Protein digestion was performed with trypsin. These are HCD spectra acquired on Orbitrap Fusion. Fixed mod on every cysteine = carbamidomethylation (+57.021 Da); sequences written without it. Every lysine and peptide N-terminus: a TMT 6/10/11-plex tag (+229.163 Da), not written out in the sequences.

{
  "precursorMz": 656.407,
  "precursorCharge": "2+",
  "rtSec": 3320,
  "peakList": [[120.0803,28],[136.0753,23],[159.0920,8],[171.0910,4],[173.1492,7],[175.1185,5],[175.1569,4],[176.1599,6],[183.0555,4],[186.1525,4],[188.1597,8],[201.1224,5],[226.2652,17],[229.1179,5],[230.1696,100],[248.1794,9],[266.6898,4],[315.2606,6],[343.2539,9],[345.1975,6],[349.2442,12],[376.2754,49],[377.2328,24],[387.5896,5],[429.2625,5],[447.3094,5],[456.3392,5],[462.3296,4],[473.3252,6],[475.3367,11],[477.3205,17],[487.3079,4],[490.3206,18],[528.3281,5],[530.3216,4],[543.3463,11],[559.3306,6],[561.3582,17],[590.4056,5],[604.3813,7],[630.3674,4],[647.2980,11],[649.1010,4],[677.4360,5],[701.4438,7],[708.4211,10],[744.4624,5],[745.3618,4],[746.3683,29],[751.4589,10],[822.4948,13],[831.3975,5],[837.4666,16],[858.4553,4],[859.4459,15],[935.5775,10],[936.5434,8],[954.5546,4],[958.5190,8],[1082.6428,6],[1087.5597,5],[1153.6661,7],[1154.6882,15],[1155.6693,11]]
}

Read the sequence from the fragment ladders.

The precursor, m/z 656.407 with charge state 2+, has neutral mass 1310.799 Da.

The y ladder begins at 19.018 (water plus a proton) and is read from the C-terminus:
y1 376.2754: +357.2576 = K(+229.16)
y2 475.3367: +99.0613 = V
y3 604.3813: +129.0446 = E
y4 751.4589: +147.0776 = F
y5 822.4948: +71.0359 = A
y6 935.5775: +113.0827 = L/I
Gap between the last y ion and the whole peptide (MH+): 376.23 = F with the terminal +229.16

Reading the b ions from the N-terminus, with a proton (1.007) as the start:
b1 377.2328: +376.2255 = F with the terminal +229.16
b2 490.3206: +113.0878 = L/I
b3 561.3582: +71.0376 = A
b4 708.4211: +147.0629 = F
b5 837.4666: +129.0455 = E
b6 936.5434: +99.0768 = V
(MH+ - H2O) less the final b ion: 357.25 = K(+229.16)

Sequence matched: FLAFEVK (theoretical mass 1310.800 Da). The masses do not tell L from I, so that choice is not read from the ladders.

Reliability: almost certain, 99%
Fragment matches: 230.17 is whole tag, 376.28 is y1, 120.08 is immonium F, 377.23 is b1, 490.32 is b2, 561.36 is b3, 837.47 is b5, 822.49 is y5, 349.24 is a1, 475.34 is y2, 543.35 is b3-H2O, 708.42 is b4, 935.58 is y6, 751.46 is y4, 936.54 is b6, 604.38 is y3, 462.33 is a2